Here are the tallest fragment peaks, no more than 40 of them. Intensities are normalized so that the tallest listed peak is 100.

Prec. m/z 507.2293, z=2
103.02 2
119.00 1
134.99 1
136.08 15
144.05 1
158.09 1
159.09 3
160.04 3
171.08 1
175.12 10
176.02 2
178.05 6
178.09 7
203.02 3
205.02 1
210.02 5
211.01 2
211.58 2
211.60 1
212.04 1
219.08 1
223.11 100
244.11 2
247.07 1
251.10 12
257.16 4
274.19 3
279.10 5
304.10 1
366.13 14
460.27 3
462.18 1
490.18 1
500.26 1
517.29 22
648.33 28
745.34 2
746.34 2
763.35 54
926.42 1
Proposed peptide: SYDMGWVR (99%)
Calculated mass: 1012.4437 Da | Precursor mass error: +0.4 ppm | Explained intensity: 87% | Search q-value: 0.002 | Measured neutral mass: 1012.444 Da
Peak labels: a2 at 223.11, y6 at 763.35, y5 at 648.33, y4 at 517.29, Imm-Y at 136.08, b3 at 366.13, b2 at 251.10, y1 at 175.12, internal-YD at 279.10, y2-NH3 at 257.16, Imm-W at 159.09, y3 at 460.27, y2 at 274.19, internal-GW at 244.11, y6-H2O at 745.34, internal-DMGW at 490.18, internal-DM-CO at 219.08, internal-DM at 247.07, y4-NH3 at 500.26, y1-NH3 at 158.09, internal-DMG at 304.10, y7 at 926.42

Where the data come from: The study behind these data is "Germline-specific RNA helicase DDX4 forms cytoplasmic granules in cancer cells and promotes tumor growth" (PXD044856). Organism(s): Homo sapiens. The study examines the germline-specific RNA helicase DDX4, which forms cytoplasmic ribonucleoprotein granules in tumors, and identifies its interacting proteins. DDX4 was immunoprecipitated in duplicate and compared with a control IgG immunoprecipitation, followed by LC-MS/MS. Sample conditions: treatment: anti-DDX4 immunoprecipitation; extract: immunoprecipitate. The protein sample was treated with trypsin for digestion. Instrument: LTQ Orbitrap Elite (fragmentation by HCD).